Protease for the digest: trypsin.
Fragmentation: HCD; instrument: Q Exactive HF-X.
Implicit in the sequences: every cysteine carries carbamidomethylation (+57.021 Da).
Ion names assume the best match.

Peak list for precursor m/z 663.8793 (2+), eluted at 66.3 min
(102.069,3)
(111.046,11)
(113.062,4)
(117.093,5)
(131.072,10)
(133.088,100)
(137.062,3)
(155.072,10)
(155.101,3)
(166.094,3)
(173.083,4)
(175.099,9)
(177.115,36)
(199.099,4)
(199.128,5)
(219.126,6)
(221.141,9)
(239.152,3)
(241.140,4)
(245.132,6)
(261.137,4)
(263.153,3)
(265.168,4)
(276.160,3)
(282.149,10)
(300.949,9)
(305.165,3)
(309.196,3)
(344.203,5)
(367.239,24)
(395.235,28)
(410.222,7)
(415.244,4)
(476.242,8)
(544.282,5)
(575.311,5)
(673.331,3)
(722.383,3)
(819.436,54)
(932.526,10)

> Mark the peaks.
[(276.160, "y2"), (282.149, "b3"), (344.203, "int(PFV)"), (367.239, "a4"), (395.235, "b4"), (410.222, "y7++"), (476.242, "y4"), (544.282, "int(PFVAE)"), (575.311, "y5"), (673.331, "int(PFVAEE)"), (722.383, "y6"), (819.436, "y7"), (932.526, "y8")]

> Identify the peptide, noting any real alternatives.
  (pyro)-QVALLPFVAEEK 99%

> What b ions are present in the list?
b3 and b4.